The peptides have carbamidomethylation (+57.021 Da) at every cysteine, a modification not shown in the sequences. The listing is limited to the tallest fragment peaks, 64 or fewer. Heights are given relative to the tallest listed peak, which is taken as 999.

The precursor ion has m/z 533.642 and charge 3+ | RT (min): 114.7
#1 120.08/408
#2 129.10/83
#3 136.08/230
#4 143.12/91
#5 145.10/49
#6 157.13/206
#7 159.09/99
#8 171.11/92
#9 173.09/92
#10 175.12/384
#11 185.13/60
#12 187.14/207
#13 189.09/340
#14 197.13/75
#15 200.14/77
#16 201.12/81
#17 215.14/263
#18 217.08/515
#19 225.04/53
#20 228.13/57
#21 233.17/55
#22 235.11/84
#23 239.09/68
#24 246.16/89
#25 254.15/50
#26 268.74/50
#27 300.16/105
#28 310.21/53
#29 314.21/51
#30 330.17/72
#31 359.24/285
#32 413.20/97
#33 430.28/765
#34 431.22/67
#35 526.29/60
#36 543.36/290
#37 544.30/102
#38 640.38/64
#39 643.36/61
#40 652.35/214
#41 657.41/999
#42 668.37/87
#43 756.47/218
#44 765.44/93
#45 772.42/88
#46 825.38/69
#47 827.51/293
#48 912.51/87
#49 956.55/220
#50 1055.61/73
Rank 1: SEITLVEAVNLALAR, confident, 99%
Modified residues: none
Monoisotopic mass: 1597.9039 Da
Matched intensity: 74%
Source protein: Alpha-ketoacid dehydrogenase subunit beta (EHO51_11155, A0A3G8M5V1)
Residues the ladder does not order: S1-E2
Peak identities: y1 +R 175.12 | y2 +A 246.16 | y3 +L 359.24 | y4 +A 430.28 | y5 +L 543.36 | y6 +N 657.41 | y7 +V 756.47 | y8 +A 827.51 | y9 +E 956.55 | y10 +V 1055.61 | b2 +SE 217.08 | b3 +I 330.17 | b4 +T 431.22 | b5 +L 544.30 | y6-NH3 640.38 | b4-H2O 413.20 | b5-H2O 526.29 | a2 189.09 | internal AV-CO 143.12 | internal LA-CO 157.13 | internal AV 171.11 | internal LA 185.13 | internal IT-CO 187.14 | internal IT-H2O 197.13 | internal NL-CO 200.14 | internal IT 215.14 | internal NL 228.13 | internal VEA 300.16 | internal TLV 314.21

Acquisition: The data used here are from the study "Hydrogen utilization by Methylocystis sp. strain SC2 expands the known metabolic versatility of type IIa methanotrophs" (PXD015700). The sample comes from Methylocystis hydrogenophila. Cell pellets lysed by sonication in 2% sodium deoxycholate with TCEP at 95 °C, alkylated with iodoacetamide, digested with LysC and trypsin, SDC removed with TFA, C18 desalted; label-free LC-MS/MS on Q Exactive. Conditions of this sample: strain: SC2; material: cells. For digestion, trypsin was used. The peptides were measured on Q Exactive.